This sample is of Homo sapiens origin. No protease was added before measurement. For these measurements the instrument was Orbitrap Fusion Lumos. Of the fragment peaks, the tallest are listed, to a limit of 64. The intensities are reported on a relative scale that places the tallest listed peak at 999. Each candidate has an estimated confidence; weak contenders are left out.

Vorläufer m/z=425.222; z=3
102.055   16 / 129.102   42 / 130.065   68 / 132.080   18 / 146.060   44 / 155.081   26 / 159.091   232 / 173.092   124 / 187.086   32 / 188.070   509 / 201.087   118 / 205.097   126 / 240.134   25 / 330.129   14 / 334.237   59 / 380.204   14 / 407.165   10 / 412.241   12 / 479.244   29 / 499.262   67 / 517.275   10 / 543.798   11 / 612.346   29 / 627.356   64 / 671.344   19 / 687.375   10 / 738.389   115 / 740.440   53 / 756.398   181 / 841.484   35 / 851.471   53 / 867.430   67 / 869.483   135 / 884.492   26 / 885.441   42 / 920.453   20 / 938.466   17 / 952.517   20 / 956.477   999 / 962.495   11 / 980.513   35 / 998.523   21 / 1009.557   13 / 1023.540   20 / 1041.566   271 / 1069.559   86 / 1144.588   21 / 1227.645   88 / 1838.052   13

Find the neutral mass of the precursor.
1272.644 Da. Working: subtract the proton mass 1.00728 from the m/z, then multiply by 3.

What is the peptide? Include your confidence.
{"AEEKGRLGDLW": "99%"}

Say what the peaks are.
956.48: b9
1041.57: a10
159.09: immonium W
205.10: y1
173.09: a2
201.09: b2
1069.56: b10
187.09: y1-H2O
671.34: b6
938.47: b9-H2O
102.06: immonium E
330.13: b3

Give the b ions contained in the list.
b2, b3, b6, b9 and b10.

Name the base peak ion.
Ion: b9. m/z: 956.477. Corresponds to the first 9 residues (AEEKGRLGD), charge 1+.

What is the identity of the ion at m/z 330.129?
The ion observed at m/z 330.129 is b3. It represents the first 3 residues (AEE), charge 1+.

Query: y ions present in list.
y1.